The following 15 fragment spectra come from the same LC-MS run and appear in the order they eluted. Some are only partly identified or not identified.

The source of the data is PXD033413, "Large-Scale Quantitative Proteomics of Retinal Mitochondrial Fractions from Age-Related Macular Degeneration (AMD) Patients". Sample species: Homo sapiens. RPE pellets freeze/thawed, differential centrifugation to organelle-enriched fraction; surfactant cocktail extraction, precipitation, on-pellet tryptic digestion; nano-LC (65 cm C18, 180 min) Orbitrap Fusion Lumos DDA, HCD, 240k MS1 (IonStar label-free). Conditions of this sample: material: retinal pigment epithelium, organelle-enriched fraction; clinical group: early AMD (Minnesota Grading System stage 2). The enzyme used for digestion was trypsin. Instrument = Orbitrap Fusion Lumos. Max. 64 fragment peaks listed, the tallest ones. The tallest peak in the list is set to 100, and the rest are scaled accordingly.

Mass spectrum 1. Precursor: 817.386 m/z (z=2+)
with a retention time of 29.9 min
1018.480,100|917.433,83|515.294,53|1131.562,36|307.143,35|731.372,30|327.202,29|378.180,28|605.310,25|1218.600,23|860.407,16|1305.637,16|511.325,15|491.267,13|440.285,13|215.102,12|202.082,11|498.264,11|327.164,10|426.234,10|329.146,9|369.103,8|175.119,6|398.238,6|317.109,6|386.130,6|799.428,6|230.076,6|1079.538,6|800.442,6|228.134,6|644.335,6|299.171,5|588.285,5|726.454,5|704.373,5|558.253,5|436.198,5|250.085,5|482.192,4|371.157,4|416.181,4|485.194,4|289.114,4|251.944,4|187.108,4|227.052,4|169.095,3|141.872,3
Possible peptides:
  VDNSSLTGESEPQTR(me) 0.40
  anything else 0.60
Peak assignments:
| m/z | ion |
|---|---|
| 515.29 | y4+ |
| 644.34 | y5+ |
| 731.37 | y6+ |
| 860.41 | y7+ |
| 917.43 | y8+ |
| 1018.48 | y9+ |
| 1131.56 | y10+ |
| 1218.60 | y11+ |
| 1305.64 | y12+ |
| 215.10 | b2+ |
| 329.15 | b3+ |
| 416.18 | b4+ |
| 498.26 | y4-NH3+ |
| 485.19 | b5-H2O+ |
| 187.11 | a2+ |
| 202.08 | int NS |
| 230.08 | int DN |
| 289.11 | int NSS |
| 317.11 | int DNS |
| 327.16 | int PQT |

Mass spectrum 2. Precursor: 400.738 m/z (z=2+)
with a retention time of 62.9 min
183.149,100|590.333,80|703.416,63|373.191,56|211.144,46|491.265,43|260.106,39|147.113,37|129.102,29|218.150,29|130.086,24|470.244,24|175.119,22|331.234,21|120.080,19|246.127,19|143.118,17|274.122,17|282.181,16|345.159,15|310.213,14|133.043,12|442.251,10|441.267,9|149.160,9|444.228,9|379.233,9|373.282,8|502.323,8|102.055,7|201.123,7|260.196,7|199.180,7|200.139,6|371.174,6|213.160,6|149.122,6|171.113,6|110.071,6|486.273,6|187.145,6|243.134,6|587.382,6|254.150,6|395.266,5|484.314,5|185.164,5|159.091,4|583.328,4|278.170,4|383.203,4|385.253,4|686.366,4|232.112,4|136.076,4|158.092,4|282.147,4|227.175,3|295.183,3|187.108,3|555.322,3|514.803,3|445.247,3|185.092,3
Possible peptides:
  PLVC(cam)IAK 0.99
Theoretical neutral mass: 799.4626 Da | Explained intensity: 74% | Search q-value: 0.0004 | Taxon: Homo sapiens | Residues the ladder does not order: none
Peak assignments:
| m/z | ion |
|---|---|
| 147.11 | y1+ |
| 218.15 | y2+ |
| 331.23 | y3+ |
| 491.27 | y4+ |
| 590.33 | y5+ |
| 703.42 | y6+ |
| 211.14 | b2+ |
| 310.21 | b3+ |
| 470.24 | b4+ |
| 583.33 | b5+ |
| 129.10 | y1-H2O+ |
| 130.09 | y1-NH3+ |
| 200.14 | y2-H2O+ |
| 201.12 | y2-NH3+ |
| 183.15 | a2+ |
| 442.25 | a4+ |
| 185.16 | int LV-CO |
| 213.16 | int LV |
| 232.11 | int VC(cam)-CO |
| 246.13 | int C(cam)I-CO |
| 260.11 | int VC(cam) |
| 274.12 | int C(cam)I |
| 345.16 | int C(cam)IA |
| 373.19 | int LVC(cam) |
| 444.23 | int VC(cam)IA |
| 486.27 | int LVC(cam)I |
| 133.04 | imm C(cam) |

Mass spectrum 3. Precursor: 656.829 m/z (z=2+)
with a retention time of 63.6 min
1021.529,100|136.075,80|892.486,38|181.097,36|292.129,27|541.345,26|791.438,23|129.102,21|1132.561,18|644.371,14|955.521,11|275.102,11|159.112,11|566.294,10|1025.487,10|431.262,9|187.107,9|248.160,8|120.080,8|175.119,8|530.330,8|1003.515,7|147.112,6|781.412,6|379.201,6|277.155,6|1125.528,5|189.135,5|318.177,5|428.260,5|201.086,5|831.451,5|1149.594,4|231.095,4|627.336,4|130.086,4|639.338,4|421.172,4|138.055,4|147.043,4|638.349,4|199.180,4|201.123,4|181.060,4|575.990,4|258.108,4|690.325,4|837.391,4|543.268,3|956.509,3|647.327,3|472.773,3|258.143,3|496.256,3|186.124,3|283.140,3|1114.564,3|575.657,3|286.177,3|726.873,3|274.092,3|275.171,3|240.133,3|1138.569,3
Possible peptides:
  YQETFNVIE(me)R 0.65
  YQETFNVIER(me) 0.25
Taxon: Homo sapiens
Peak assignments under the best match:
| m/z | ion |
|---|---|
| 175.12 | y1+ |
| 318.18 | y2+ |
| 431.26 | y3+ |
| 530.33 | y4+ |
| 644.37 | y5+ |
| 791.44 | y6+ |
| 892.49 | y7+ |
| 1021.53 | y8+ |
| 1149.59 | y9+ |
| 292.13 | b2+ |
| 421.17 | b3+ |
| 1003.52 | y8-H2O+ |
| 1132.56 | y9-NH3+ |
| 566.29 | y9-H2O++ |
| 275.10 | b2-NH3+ |
| 231.10 | int ET |
| 258.11 | int QE |
| 120.08 | imm F |
| 136.08 | imm Y |

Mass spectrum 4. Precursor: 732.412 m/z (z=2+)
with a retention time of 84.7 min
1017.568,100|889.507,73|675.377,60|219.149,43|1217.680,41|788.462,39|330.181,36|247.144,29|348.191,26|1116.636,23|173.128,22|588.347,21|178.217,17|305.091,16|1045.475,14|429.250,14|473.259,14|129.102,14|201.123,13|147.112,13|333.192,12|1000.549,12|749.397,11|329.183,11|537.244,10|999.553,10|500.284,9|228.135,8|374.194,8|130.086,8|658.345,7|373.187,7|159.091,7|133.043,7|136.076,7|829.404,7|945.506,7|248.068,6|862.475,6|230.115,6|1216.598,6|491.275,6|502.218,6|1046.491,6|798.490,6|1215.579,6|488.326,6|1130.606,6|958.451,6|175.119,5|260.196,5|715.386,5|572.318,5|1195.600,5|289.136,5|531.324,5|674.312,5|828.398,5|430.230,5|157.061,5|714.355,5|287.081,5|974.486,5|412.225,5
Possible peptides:
  FVTVQTISGTGALR(me) 0.35
  anything else 0.65
Peak assignments:
| m/z | ion |
|---|---|
| 531.32 | y5+ |
| 588.35 | y6+ |
| 675.38 | y7+ |
| 788.46 | y8+ |
| 889.51 | y9+ |
| 1017.57 | y10+ |
| 1116.64 | y11+ |
| 1217.68 | y12+ |
| 247.14 | b2+ |
| 348.19 | b3+ |
| 999.55 | y10-H2O+ |
| 1000.55 | y10-NH3+ |
| 500.28 | y10-H2O++ |
| 330.18 | b3-H2O+ |
| 429.25 | b4-H2O+ |
| 219.15 | a2+ |
| 173.13 | int VT-CO |
| 201.12 | int VT |
| 228.14 | int VQ |
| 230.12 | int QT |
| 329.18 | int TVQ |
| 430.23 | int TVQT |

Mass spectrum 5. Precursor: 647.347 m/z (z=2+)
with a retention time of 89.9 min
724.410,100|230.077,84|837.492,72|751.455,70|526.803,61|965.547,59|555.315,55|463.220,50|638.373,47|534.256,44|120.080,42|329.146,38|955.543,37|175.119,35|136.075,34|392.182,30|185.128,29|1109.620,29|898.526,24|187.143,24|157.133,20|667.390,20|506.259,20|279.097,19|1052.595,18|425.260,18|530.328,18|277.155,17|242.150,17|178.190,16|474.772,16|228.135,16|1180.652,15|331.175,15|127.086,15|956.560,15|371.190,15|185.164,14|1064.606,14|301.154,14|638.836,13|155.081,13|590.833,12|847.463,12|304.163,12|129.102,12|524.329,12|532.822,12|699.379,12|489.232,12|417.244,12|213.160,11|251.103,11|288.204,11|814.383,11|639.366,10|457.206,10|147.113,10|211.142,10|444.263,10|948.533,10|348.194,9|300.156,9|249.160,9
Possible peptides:
  DNVQLGHILER 0.99
Theoretical neutral mass: 1292.6837 Da | Explained intensity: 34% | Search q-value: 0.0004 | Taxon: Homo sapiens | Residues the ladder does not order: D1-N2
Peak assignments:
| m/z | ion |
|---|---|
| 175.12 | y1+ |
| 304.16 | y2+ |
| 417.24 | y3+ |
| 530.33 | y4+ |
| 667.39 | y5+ |
| 724.41 | y6+ |
| 837.49 | y7+ |
| 965.55 | y8+ |
| 1064.61 | y9+ |
| 532.82 | y9++ |
| 230.08 | b2+ |
| 329.15 | b3+ |
| 457.21 | b4+ |
| 948.53 | y8-NH3+ |
| 474.77 | y8-NH3++ |
| 301.15 | a3+ |
| 638.84 | p-NH3++ |

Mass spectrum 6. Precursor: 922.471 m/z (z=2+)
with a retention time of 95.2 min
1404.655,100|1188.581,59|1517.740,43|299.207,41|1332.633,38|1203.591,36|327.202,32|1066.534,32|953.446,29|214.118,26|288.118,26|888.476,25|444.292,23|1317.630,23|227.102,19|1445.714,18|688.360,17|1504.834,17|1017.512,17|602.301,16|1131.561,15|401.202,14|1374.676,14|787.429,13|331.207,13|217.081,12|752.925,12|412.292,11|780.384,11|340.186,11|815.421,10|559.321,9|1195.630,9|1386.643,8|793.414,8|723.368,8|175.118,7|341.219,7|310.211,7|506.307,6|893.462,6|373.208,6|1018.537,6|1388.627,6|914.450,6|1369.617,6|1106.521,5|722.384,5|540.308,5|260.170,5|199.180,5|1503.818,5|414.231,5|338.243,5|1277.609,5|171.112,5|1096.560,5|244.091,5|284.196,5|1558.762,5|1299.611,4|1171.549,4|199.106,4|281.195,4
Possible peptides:
  GVGIISEGNETVEDIAAR(me) 0.60
  anything else 0.40
Peak assignments:
| m/z | ion |
|---|---|
| 260.17 | y2+ |
| 331.21 | y3+ |
| 444.29 | y4+ |
| 559.32 | y5+ |
| 688.36 | y6+ |
| 787.43 | y7+ |
| 888.48 | y8+ |
| 1017.51 | y9+ |
| 1131.56 | y10+ |
| 1188.58 | y11+ |
| 1317.63 | y12+ |
| 1404.66 | y13+ |
| 1517.74 | y14+ |
| 214.12 | b3+ |
| 327.20 | b4+ |
| 1171.55 | y11-NH3+ |
| 1299.61 | y12-H2O+ |
| 1386.64 | y13-H2O+ |
| 299.21 | a4+ |
| 171.11 | int GI |
| 217.08 | int SE |
| 244.09 | int NE |
| 284.20 | int GII |

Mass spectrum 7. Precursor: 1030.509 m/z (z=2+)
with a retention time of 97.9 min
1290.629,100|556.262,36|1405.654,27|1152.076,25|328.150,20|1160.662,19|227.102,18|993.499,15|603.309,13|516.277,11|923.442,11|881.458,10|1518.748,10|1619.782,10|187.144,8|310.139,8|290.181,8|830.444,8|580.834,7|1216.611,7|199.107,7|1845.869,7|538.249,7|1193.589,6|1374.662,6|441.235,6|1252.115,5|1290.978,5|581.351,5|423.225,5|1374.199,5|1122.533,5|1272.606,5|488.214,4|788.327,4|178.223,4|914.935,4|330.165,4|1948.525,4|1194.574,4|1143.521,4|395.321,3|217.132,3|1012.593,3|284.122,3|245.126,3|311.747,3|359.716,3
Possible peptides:
  TLPETLDPAEYNISPETR(me) 0.75
  TLPETLDPAEYNISPE(me)TR 0.10
Taxon: Homo sapiens
Peak assignments under the best match:
| m/z | ion |
|---|---|
| 290.18 | y2+ |
| 516.28 | y4+ |
| 603.31 | y5+ |
| 830.44 | y7+ |
| 993.50 | y8+ |
| 1122.53 | y9+ |
| 1193.59 | y10+ |
| 1290.63 | y11+ |
| 1405.65 | y12+ |
| 1518.75 | y13+ |
| 1619.78 | y14+ |
| 1845.87 | y16+ |
| 923.44 | y16++ |
| 441.24 | b4+ |
| 1272.61 | y11-H2O+ |
| 914.94 | y16-NH3++ |
| 423.23 | b4-H2O+ |
| 187.14 | a2+ |
| 199.11 | int PE-CO |
| 227.10 | int PE |
| 284.12 | int DPA |
| 310.14 | int PET-H2O |
| 328.15 | int PET |
| 330.17 | int TLD |
| 556.26 | int PETLD |

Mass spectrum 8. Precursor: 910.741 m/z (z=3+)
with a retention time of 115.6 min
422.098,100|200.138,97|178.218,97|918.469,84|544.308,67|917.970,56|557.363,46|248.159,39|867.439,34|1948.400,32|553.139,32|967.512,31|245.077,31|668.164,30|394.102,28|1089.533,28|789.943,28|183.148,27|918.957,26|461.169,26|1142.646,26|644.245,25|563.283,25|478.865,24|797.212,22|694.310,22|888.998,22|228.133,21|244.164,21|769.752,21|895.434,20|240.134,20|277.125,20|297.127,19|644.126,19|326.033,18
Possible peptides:
  C(pyrocam)DYMDEVTYGELEKEEAQPIVTK 0.40
  anything else 0.60
Peak assignments:
| m/z | ion |
|---|---|
| 248.16 | y2+ |
| 557.36 | y5+ |
| 1142.65 | y10+ |
| 867.44 | y15++ |
| 917.97 | y16++ |
| 967.51 | y17++ |
| 1089.53 | y19++ |
| 422.10 | b3+ |
| 553.14 | b4+ |
| 668.16 | b5+ |
| 797.21 | b6+ |
| 394.10 | a3+ |
| 918.47 | y16++ iso1 |

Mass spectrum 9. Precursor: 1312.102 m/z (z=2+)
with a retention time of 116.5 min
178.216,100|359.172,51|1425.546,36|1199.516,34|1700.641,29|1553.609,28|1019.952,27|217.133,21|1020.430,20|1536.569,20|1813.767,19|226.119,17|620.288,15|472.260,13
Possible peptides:
  LLPFNPQLFQNN(deam)C(cam)GETEQDTEK 0.45
  LLPFNPQLFQN(deam)NC(cam)GETEQDTEK 0.35
  anything else 0.20
Peak assignments under the best match:
| m/z | ion |
|---|---|
| 620.29 | y5+ |
| 1425.55 | y12+ |
| 1553.61 | y13+ |
| 1700.64 | y14+ |
| 1813.77 | y15+ |
| 1019.95 | y17++ |
| 1536.57 | y13-NH3+ |
| 226.12 | int PQ |
| 359.17 | int PFN |
| 472.26 | int LPFN |

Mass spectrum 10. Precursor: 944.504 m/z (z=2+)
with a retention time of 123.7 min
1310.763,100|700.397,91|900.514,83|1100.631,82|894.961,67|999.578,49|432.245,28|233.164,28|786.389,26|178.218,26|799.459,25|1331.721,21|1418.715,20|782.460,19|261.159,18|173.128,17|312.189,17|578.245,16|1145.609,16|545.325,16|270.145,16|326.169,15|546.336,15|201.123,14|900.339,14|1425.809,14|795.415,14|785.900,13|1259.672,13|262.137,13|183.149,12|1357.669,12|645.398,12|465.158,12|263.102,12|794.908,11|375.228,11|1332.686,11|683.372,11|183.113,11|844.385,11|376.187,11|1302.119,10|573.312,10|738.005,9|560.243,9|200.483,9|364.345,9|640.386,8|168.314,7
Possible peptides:
  LFDSDPITVTVPVEVSR(me) 0.60
  LFDSDPITVTVPVE(me)VSR 0.25
  anything else 0.15
Taxon: Homo sapiens
Peak assignments under the best match:
| m/z | ion |
|---|---|
| 700.40 | y6+ |
| 799.46 | y7+ |
| 900.51 | y8+ |
| 999.58 | y9+ |
| 1100.63 | y10+ |
| 1310.76 | y12+ |
| 261.16 | b2+ |
| 376.19 | b3+ |
| 578.25 | b5+ |
| 683.37 | y6-NH3+ |
| 233.16 | a2+ |
| 173.13 | int TV-CO |
| 183.11 | int TV-H2O |
| 201.12 | int TV |
| 263.10 | int FD |
| 312.19 | int PIT |
| 326.17 | int DPI |
| 465.16 | int FDSD |

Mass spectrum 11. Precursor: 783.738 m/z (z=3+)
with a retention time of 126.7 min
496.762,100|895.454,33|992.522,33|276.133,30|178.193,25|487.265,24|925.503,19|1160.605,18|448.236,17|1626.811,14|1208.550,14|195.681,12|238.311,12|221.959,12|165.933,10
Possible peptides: none found

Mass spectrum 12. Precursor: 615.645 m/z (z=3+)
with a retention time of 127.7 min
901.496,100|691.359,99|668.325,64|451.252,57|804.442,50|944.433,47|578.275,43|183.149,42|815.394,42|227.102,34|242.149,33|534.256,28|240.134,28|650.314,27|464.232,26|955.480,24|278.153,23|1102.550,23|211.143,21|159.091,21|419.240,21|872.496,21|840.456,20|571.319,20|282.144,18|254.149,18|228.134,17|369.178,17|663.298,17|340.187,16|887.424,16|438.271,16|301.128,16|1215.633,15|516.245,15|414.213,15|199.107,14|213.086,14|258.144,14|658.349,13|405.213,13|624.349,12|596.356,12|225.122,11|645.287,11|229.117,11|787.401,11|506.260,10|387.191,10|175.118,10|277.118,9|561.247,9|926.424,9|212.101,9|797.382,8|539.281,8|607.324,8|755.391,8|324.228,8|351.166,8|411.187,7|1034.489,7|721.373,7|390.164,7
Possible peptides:
  (pyro)-EAVEKEFEPLLNWMK 0.70
  anything else 0.30
Peak assignments:
| m/z | ion |
|---|---|
| 278.15 | y2+ |
| 464.23 | y3+ |
| 578.28 | y4+ |
| 691.36 | y5+ |
| 804.44 | y6+ |
| 901.50 | y7+ |
| 451.25 | y7++ |
| 282.14 | b3+ |
| 411.19 | b4+ |
| 539.28 | b5+ |
| 668.33 | b6+ |
| 815.39 | b7+ |
| 944.43 | b8+ |
| 561.25 | y4-NH3+ |
| 650.31 | b6-H2O+ |
| 797.38 | b7-H2O+ |
| 926.42 | b8-H2O+ |
| 254.15 | a3+ |
| 787.40 | a7+ |
| 183.15 | int PL-CO |
| 199.11 | int EP-CO |
| 211.14 | int PL |
| 227.10 | int EP |
| 228.13 | int LN |
| 229.12 | int VE |
| 240.13 | int EK-H2O |
| 258.14 | int EK |
| 277.12 | int EF |
| 301.13 | int NW |
| 324.23 | int PLL |
| 340.19 | int EPL |
| 405.21 | int KEF |
| 414.21 | int LNW |
| 438.27 | int PLLN |
| 534.26 | int EKEF |
| 624.35 | int PLLNW |
| 755.39 | int PLLNWM |
| 159.09 | imm W |

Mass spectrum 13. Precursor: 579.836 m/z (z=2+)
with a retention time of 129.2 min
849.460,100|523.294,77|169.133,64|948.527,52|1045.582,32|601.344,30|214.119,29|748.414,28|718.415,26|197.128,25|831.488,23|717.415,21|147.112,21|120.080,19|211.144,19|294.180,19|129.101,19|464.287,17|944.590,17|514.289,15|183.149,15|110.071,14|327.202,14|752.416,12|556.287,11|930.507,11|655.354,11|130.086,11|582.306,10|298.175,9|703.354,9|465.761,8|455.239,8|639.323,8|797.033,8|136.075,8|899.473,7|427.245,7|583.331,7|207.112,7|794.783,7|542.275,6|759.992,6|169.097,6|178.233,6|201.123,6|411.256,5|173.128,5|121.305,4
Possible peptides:
  IPVTFHGLFK 0.99
Theoretical neutral mass: 1157.6597 Da | Explained intensity: 73% | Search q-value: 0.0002 | Taxon: Homo sapiens | Residues the ladder does not order: none
Peak assignments:
| m/z | ion |
|---|---|
| 147.11 | y1+ |
| 294.18 | y2+ |
| 464.29 | y4+ |
| 601.34 | y5+ |
| 748.41 | y6+ |
| 849.46 | y7+ |
| 948.53 | y8+ |
| 1045.58 | y9+ |
| 523.29 | y9++ |
| 211.14 | b2+ |
| 411.26 | b4+ |
| 752.42 | b7+ |
| 129.10 | y1-H2O+ |
| 130.09 | y1-NH3+ |
| 930.51 | y8-H2O+ |
| 465.76 | y8-H2O++ |
| 514.29 | y9-H2O++ |
| 183.15 | a2+ |
| 169.13 | int PV-CO |
| 173.13 | int VT-CO |
| 197.13 | int PV |
| 201.12 | int VT |
| 298.18 | int PVT |
| 455.24 | int FHGL |
| 582.31 | int PVTFH |
| 639.32 | int PVTFHG |
| 110.07 | imm H |
| 120.08 | imm F |

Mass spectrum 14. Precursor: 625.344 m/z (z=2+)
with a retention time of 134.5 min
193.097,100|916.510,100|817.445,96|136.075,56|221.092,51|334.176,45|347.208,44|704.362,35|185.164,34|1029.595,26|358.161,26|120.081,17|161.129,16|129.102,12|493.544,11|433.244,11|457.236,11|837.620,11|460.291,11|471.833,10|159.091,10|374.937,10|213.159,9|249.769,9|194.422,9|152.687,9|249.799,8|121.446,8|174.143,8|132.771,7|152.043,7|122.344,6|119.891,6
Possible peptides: no reliable match

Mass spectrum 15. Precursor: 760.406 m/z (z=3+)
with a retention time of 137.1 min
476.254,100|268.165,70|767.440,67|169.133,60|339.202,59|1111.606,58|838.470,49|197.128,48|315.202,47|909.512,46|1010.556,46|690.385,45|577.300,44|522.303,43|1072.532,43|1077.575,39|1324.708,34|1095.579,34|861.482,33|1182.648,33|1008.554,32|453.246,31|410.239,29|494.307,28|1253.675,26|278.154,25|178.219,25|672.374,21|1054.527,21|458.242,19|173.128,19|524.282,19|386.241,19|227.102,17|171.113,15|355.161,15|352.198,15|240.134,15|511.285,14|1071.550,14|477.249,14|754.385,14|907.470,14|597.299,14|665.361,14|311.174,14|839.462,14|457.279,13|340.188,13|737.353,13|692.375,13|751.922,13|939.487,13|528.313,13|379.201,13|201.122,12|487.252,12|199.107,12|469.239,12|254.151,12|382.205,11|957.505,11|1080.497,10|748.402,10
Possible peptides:
  GITLHPELFSID(-h2o)NGLLTPTMK 0.85
  anything else 0.15
Theoretical neutral mass: 2278.2031 Da | Explained intensity: 39% | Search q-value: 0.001 | Taxon: Homo sapiens | Residues the ladder does not order: T3-H5, P6-E7, D12-L15, M20-K21
Peak assignments:
| m/z | ion |
|---|---|
| 278.15 | y2+ |
| 379.20 | y3+ |
| 476.25 | y4+ |
| 577.30 | y5+ |
| 690.39 | y6+ |
| 1071.55 | y10+ |
| 1111.61 | y20++ |
| 171.11 | b2+ |
| 522.30 | b5+ |
| 748.40 | b7+ |
| 861.48 | b8+ |
| 1008.55 | b9+ |
| 1095.58 | b10+ |
| 458.24 | y4-H2O+ |
| 672.37 | y6-H2O+ |
| 957.51 | y9-NH3+ |
| 1054.53 | y10-NH3+ |
| 254.15 | b3-H2O+ |
| 1077.58 | b10-H2O+ |
| 494.31 | a5+ |
| 340.19 | int PEL |
| 352.20 | int TLH |
| 477.25 | int LHPE |
| 487.25 | int PELF |